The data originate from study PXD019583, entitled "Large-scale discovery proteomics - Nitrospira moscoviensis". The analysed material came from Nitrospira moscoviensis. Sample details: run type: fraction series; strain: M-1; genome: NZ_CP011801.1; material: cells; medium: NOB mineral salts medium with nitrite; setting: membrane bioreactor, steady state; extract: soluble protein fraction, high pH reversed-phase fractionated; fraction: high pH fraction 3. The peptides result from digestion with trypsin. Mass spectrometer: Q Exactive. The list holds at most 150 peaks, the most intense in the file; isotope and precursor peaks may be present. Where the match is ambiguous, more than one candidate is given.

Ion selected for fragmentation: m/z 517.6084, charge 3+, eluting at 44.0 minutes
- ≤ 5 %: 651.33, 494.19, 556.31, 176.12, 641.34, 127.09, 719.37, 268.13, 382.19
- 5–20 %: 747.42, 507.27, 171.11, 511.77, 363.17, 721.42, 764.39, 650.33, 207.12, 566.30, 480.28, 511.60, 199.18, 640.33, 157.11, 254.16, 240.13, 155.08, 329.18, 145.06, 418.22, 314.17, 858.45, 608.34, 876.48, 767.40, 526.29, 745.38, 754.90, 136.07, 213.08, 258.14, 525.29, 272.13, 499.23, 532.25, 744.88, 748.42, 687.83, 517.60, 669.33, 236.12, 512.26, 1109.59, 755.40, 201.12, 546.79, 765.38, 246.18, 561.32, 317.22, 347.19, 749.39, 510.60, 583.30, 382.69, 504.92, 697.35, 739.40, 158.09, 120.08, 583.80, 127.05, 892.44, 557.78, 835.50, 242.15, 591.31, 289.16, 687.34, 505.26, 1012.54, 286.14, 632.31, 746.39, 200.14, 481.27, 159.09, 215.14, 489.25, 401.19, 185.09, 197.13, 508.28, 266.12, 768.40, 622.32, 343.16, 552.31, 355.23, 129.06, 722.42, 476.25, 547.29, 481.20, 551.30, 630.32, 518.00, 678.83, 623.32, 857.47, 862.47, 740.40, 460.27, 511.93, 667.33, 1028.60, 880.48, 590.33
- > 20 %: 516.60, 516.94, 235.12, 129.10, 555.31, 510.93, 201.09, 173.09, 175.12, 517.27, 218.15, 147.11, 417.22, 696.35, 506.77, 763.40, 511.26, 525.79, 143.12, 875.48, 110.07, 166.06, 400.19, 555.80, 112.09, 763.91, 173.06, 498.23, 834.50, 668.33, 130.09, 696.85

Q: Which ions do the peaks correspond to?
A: y1-H2O 129.10; y2 218.15; y1 147.11; y9(2+) 506.77; y8 875.48; H immonium 110.07; b2 173.06; y1-NH3 130.09; y7 747.42; y9(2+) M+1 507.27; int. PHQ 363.17; y3-H2O 329.18; a2 145.06; y8-NH3 858.45; y8 M+1 876.48; a3 258.14; p(3+) 517.60; y10 1109.59; y2-NH3 201.12; y10-NH3(2+) 546.79; y5 561.32; y3 347.19; y9 1012.54; b3 286.14; y2-H2O 200.14; b4 343.16; y10-NH3(2+) M+1 547.29; y8-H2O 857.47; y4 460.27; b3-H2O 268.13

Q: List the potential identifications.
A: DGLGVPHQSVTIEAK
Confidence in the match: 0.99
Probably mixed in: AELIQYAVK, charge 2, m/z 517.80; its peaks: b2 201.09; y2 246.18; b3 314.17; y3 317.22; y4 480.28; y5 608.34; y6 721.42